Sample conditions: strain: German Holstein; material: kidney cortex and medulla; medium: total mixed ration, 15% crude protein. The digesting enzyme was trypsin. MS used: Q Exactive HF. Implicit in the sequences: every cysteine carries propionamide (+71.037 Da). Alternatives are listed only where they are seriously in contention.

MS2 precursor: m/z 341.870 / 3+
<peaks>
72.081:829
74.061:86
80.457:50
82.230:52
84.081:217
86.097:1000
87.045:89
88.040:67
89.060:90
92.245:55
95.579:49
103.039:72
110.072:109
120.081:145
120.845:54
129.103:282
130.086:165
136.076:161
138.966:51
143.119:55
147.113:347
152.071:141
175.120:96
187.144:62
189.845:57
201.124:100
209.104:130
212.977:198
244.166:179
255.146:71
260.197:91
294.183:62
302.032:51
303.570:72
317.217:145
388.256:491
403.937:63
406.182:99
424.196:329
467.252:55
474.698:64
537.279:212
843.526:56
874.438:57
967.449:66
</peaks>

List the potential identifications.
AHSQLVAGIK
Match confidence: very strong, 99%
Alternative assignments: none in contention

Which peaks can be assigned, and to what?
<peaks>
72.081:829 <imm V>
74.061:86 <y1^2>
80.457:50 <n/a>
82.230:52 <n/a>
84.081:217 <imm K-NH3>
86.097:1000 <imm L/I>
87.045:89 <n/a>
88.040:67 <n/a>
89.060:90 <n/a>
92.245:55 <n/a>
95.579:49 <n/a>
103.039:72 <n/a>
110.072:109 <imm H>
120.081:145 <n/a>
120.845:54 <n/a>
129.103:282 <y1-H2O>
130.086:165 <y1-NH3>
136.076:161 <n/a>
138.966:51 <n/a>
143.119:55 <n/a>
147.113:347 <y1>
152.071:141 <n/a>
175.120:96 <n/a>
187.144:62 <n/a>
189.845:57 <n/a>
201.124:100 <n/a>
209.104:130 <b2>
212.977:198 <n/a>
244.166:179 <y5^2>
255.146:71 <n/a>
260.197:91 <y2>
294.183:62 <n/a>
302.032:51 <n/a>
303.570:72 <n/a>
317.217:145 <y3>
388.256:491 <y4>
403.937:63 <n/a>
406.182:99 <b4-H2O>
424.196:329 <b4>
467.252:55 <n/a>
474.698:64 <n/a>
537.279:212 <b5>
843.526:56 <n/a>
874.438:57 <n/a>
967.449:66 <n/a>
</peaks>

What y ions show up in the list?
y1, y2, y3, y4 and y5.

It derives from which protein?
Cystatin E/M (CST6, Q5DPW9), residues 77 to 86.

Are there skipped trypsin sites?
No missed sites.